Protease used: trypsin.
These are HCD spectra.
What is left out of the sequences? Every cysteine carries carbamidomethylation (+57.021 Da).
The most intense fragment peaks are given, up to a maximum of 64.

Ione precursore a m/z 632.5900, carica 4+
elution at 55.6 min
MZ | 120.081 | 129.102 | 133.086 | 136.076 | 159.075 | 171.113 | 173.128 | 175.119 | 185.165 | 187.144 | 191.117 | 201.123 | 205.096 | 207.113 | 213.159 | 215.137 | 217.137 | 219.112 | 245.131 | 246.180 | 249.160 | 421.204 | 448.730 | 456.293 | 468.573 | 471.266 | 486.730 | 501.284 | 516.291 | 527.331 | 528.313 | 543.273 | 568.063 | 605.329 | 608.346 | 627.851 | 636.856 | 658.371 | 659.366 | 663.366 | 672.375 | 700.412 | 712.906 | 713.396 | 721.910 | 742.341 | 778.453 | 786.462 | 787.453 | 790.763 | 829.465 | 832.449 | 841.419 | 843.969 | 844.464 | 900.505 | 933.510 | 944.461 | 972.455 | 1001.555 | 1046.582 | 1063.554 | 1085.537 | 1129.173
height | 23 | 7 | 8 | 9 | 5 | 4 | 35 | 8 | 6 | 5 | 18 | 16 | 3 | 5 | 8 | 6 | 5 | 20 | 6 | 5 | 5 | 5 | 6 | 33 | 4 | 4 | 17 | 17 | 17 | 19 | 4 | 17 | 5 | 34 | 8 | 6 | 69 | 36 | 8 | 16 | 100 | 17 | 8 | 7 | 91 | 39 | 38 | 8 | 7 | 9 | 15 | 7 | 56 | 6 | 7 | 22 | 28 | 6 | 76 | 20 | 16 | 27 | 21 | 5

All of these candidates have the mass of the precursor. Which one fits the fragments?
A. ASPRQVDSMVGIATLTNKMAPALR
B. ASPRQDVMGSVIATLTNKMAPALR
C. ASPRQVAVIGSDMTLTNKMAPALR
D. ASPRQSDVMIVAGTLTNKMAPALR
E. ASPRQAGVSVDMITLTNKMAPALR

D fits best. Matched b and y ions by option: 18 for A, 12 for B, 11 for C, 22 for D and 11 for E.

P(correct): 99%
Peak labels: b2 159.075, int(VA) 171.113, y1 175.119, int(IV-CO) 185.165, int(TL-CO) 187.144, int(IV) 213.159, int(TL) 215.137, int(MI-CO) 217.137, int(MI) 245.131, y4 456.293, b9++ 486.730, y9++ 501.284, y5 527.331, b10++ 543.273, y11++ 608.346, y12-H2O++ 627.851, y12++ 636.856, y6 658.371, y19+++ 663.366, y13++ 672.375, y14-H2O++ 712.906, y14-NH3++ 713.396, y14++ 721.910, b7 742.341, y15++ 778.453, y7 786.462, b8 841.419, y16++ 843.969, y16++ isotope 844.464, y8 900.505, a9 944.461, b9 972.455, y9 1001.555, b10 1085.537